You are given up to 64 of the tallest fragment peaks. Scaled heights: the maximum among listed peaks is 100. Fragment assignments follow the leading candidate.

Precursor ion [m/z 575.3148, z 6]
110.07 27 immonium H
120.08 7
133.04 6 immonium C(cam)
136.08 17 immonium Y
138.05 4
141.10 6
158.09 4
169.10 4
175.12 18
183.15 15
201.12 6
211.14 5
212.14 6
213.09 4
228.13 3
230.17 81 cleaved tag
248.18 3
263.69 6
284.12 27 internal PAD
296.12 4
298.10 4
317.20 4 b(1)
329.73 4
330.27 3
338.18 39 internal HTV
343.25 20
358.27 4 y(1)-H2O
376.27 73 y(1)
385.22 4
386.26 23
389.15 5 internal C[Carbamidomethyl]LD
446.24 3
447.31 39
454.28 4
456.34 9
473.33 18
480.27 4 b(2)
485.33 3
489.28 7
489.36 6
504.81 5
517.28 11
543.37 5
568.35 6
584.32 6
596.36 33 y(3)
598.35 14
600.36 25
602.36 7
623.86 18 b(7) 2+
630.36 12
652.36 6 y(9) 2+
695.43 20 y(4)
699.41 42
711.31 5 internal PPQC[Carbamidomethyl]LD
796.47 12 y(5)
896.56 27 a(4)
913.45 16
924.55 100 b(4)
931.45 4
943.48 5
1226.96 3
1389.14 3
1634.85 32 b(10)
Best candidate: [TMT6plex]-SYSK[TMT6plex]PPQC[Carbamidomethyl]LDIPADLPLC[Carbamidomethyl]HTVGYK[TMT6plex]
Estimated probability: 90%
Modifications: a TMT 6/10/11-plex tag on the N-terminus, a TMT 6/10/11-plex tag on K4, carbamidomethylation on C8, carbamidomethylation on C18 and a TMT 6/10/11-plex tag on K24
Theoretical neutral mass: 3445.8347 Da
Precursor mass error: +3.0 ppm
Bonds covered: 10 of 23
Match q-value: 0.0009
Protein: Secreted frizzled-related protein 5 (SFRP5, Q5T4F7)
Position in protein: 46-69
Protein's organism: Homo sapiens
Neutral mass: 3445.845 Da
Residues the ladder does not order: S3-K4, P5-Q7, C8-D10, I11-L15, P16-H19, G22-Y23

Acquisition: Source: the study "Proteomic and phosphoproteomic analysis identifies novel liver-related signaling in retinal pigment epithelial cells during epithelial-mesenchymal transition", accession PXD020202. Taxon: Homo sapiens. Sample details: strain: hiPSC-derived retinal pigment epithelium (from IMR-90 fibroblast iPSCs); material: cells. Digestion: trypsin. Recorded on Q Exactive. Note that fragments of known charge are reported as if singly charged.